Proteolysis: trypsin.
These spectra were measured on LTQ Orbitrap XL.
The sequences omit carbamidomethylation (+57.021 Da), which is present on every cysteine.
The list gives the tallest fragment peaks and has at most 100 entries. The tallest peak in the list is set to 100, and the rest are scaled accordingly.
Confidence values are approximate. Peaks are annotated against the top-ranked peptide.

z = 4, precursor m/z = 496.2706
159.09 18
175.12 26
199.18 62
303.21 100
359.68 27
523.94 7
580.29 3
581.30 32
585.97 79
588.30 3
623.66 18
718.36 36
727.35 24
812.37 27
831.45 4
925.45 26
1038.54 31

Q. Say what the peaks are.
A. 303.21 [y2], 585.97 [y14(3+)], 199.18 [a2], 718.36 [y5], 581.30 [y4], 1038.54 [b9], 359.68 [y5(2+)], 175.12 [y1], 623.66 [y15(3+)], 159.09 [imm(W)], 523.94 [y13(3+)], 831.45 [y6]

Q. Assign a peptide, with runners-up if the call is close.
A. LLWARPDGEILHYDKR (confident, 99%)

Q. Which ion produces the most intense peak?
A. m/z 303.21, ion y2, the last 2 residues (KR), charge 1+.